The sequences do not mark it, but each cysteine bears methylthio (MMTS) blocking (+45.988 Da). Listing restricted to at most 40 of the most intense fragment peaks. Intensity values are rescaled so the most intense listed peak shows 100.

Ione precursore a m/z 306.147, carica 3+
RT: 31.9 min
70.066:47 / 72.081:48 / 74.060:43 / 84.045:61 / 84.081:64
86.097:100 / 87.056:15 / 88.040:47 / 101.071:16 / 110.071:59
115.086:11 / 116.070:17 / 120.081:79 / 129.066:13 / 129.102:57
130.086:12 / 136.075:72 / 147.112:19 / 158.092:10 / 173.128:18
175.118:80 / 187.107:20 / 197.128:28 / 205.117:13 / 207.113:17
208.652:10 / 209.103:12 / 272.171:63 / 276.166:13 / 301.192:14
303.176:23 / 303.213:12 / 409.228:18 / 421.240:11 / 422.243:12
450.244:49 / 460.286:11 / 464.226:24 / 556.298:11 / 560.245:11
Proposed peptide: DGTSFHPR
ID confidence: 0.99
PTMs: none
Elemental formula: C39H57N13O13
Bonds covered: 4 of 7
Species: Saccharomyces cerevisiae
Explained peaks: imm. P (70.066), imm. T (74.060), a(1) (88.040), imm. H (110.071), imm. F (120.081), y(1)-NH3 (158.092), y(1) (175.118), y(3)^2 (205.117), y(2) (272.171), y(3) (409.228), y(4) (556.298)

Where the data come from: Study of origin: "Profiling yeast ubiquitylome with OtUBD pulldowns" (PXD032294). Sample source (organism): Saccharomyces cerevisiae. Digestion protease: trypsin. Spectra from Q Exactive.